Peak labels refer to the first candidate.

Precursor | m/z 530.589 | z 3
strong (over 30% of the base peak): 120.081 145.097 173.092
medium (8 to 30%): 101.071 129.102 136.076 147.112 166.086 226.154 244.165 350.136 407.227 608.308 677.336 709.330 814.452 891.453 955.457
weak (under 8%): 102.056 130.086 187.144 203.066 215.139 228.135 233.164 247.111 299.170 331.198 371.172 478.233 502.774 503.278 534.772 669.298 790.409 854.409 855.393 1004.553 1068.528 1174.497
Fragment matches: 147.112: y1 +K, 244.165: y2 +P, 407.227: y3 +Y, 669.298: y5 +M[Oxidation]D, 854.409: y6 +K[Carbamidomethyl], 955.457: y7 +T, 478.233: y7(2+), 1068.528: y8 +I, 534.772: y8(2+), 608.308: y9(2+) +F, 709.330: y11(2+) +SD, 173.092: b2 +TA, 129.102: y1-H2O, 130.086: y1-NH3, 226.154: y2-H2O, 790.409: y6-CH4SO, 891.453: y7-CH4SO, 502.774: y8-CH4SO(2+), 677.336: y11-CH4SO(2+), 145.097: a2, 187.144: internal IT-CO, 203.066: internal SD, 215.139: internal IT, 350.136: internal SDF, 120.081: imm. F, 136.076: imm. Y, 503.278: y8-CH4SO(2+) 13C
Sequence: TASDFITK[Carbamidomethyl]M[Oxidation]DYPK
Est. probability: 90%
Modified residues: carbamidomethylation on K8 and oxidation on M9
Calculated mass: 1588.7443 Da
Matched intensity: 80%
Bonds covered: 9 of 12
Protein: Gelsolin (GSN, P06396)
Residues: 361-373
Organism: Homo sapiens
Precursor neutral mass: 1588.745 Da
Order not fixed by the main ion series: T1-A2, S3-D4, M9-D10

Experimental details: The analysed material came from Homo sapiens. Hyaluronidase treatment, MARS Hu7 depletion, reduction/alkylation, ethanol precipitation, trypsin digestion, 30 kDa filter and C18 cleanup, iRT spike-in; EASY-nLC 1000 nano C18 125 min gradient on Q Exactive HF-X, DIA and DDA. Sample conditions: material: synovial fluid; clinical group: knee osteoarthritis. Digested with trypsin. Fragment spectra were generated by HCD and measured on Q Exactive HF-X.